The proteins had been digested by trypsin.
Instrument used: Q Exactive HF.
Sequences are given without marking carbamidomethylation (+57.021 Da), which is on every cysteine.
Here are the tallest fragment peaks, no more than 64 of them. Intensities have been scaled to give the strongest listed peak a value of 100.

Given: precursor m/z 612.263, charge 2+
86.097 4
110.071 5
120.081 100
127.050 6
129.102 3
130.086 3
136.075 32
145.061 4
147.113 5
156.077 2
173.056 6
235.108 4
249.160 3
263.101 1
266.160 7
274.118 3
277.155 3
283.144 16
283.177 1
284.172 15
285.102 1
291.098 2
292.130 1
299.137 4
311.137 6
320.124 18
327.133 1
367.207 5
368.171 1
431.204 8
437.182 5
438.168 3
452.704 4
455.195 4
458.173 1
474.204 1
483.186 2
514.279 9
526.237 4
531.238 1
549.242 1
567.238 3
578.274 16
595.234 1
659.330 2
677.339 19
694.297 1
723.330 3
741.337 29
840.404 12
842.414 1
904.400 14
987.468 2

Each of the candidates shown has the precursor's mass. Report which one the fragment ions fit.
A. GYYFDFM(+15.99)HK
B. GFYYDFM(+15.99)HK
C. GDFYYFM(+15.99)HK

Candidate C: GDFYYFM(+15.99)HK.

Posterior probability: 0.99
Fragment ions:
m/z 147.113: y1
m/z 284.172: y2
m/z 431.204: y3
m/z 578.274: y4
m/z 741.337: y5
m/z 904.400: y6
m/z 452.704: y6^2+
m/z 526.237: y7^2+
m/z 173.056: b2
m/z 320.124: b3
m/z 483.186: b4
m/z 129.102: y1-18
m/z 130.086: y1-17
m/z 266.160: y2-18
m/z 367.207: y3-64
m/z 514.279: y4-64
m/z 677.339: y5-64
m/z 840.404: y6-64
m/z 987.468: y7-64
m/z 145.061: a2
m/z 292.130: a3
m/z 455.195: a4
m/z 235.108: int DF-28
m/z 263.101: int DF
m/z 283.144: int FY-28
m/z 285.102: int M(+15.99)H
m/z 299.137: int YY-28
m/z 311.137: int FY
m/z 327.133: int YY
m/z 458.173: int YFM(+15.99)
m/z 474.204: int FYY
m/z 595.234: int YFM(+15.99)H
m/z 110.071: imm. H
m/z 120.081: imm. F
m/z 136.075: imm. Y